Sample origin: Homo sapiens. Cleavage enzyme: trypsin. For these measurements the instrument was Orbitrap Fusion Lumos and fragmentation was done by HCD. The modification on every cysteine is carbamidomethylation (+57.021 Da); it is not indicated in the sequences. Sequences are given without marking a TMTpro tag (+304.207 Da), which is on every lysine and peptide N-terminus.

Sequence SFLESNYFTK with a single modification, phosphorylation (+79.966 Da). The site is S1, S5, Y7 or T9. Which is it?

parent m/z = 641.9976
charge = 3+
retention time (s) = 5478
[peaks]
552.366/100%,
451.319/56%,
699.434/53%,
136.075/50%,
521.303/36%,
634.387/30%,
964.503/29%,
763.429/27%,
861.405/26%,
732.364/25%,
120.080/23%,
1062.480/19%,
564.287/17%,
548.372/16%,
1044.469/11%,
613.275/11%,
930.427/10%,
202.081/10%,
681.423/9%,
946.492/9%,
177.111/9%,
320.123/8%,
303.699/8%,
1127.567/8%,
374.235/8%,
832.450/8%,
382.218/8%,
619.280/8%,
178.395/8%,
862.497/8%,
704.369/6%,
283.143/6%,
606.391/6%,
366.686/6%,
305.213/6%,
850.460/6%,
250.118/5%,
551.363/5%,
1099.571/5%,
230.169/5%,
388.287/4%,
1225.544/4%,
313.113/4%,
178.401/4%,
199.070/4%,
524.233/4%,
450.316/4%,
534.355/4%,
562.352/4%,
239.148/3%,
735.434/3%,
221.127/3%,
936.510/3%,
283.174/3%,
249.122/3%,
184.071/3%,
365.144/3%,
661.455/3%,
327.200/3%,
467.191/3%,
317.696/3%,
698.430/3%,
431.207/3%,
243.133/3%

S1 fits b2 at 619.280, b3 at 732.364 and b4 at 861.405; the alternative, S5, fails to. Putting the modification on S1 matches b3 at 732.364, b4 at 861.405 and b6 at 1062.480; putting it on Y7 does not. S1 accounts for y2 at 552.366, y3 at 699.434 and b4 at 861.405, which T9 cannot do. With the modification at S1, the peptide reads S(ph)FLESNYFTK.

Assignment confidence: 99%
Peak annotations: 120.080: F immonium, 136.075: Y immonium, 184.071: SN-H2O internal, 202.081: SN internal, 221.127: FT-CO internal, 243.133: LE internal, 249.122: FT internal, 305.213: whole tag, 365.144: SNY internal, 451.319: y1, 521.303: b2-H3PO4, 534.355: y2-H2O, 552.366: y2, 619.280: b2, 634.387: b3-H3PO4, 681.423: y3-H2O, 699.434: y3, 704.369: a3, 732.364: b3, 763.429: b4-H3PO4, 850.460: b5-H3PO4, 861.405: b4, 862.497: y4, 930.427: b5-H2O, 964.503: b6-H3PO4, 1044.469: b6-H2O, 1062.480: b6, 1127.567: b7-H3PO4, 1225.544: b7